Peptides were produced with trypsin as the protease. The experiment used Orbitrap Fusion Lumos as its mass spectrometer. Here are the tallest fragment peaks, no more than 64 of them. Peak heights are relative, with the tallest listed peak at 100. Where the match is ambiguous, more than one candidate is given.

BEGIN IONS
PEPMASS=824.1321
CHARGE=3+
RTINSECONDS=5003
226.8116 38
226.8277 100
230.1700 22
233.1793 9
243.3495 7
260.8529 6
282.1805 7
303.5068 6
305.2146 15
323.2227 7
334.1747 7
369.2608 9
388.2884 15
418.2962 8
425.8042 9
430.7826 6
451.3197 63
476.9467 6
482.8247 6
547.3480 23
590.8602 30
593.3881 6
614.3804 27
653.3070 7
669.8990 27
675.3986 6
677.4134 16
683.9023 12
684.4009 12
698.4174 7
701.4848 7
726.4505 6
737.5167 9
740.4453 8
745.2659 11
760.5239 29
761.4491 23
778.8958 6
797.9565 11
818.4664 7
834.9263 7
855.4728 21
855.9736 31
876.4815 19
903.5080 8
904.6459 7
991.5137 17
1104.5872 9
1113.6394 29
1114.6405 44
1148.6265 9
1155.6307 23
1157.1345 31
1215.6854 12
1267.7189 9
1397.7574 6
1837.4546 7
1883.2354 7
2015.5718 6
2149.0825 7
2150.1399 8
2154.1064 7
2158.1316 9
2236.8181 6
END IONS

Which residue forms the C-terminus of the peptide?
That is lysine (K).

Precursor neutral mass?
In daltons, 2469.374, from (m/z − 1.00728) × 3.

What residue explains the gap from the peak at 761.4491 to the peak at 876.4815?
Delta = 115.0324; match: aspartate (D) (residue mass 115.0269).

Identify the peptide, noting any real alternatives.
{"[TMTpro]-K[TMTpro]LNESWLDDFYK[TMTpro]": "99%"}

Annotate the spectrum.
451.32 = y1, 614.38 = y2, 761.45 = y3, 876.48 = y4, 991.51 = y5, 1104.59 = y6, 737.52 = b1, 369.26 = b1^2+, 425.80 = b2^2+, 482.82 = b3^2+, 547.35 = b4^2+, 590.86 = b5^2+, 683.90 = b6^2+, 740.45 = b7^2+, 797.96 = b8^2+, 855.47 = b9^2+, 818.47 = p-NH3^3+, 305.21 = whole tag, 684.40 = b6^2+ 13C, 855.97 = b9^2+ 13C

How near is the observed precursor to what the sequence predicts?
The calculated value is m/z 824.1315, and the resulting error is +0.8 ppm.

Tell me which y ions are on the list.
y1, y2, y3, y4, y5 and y6.

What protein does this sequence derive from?
Thiamine-monophosphate kinase (thiL, Q6MP56), residues 97 to 108.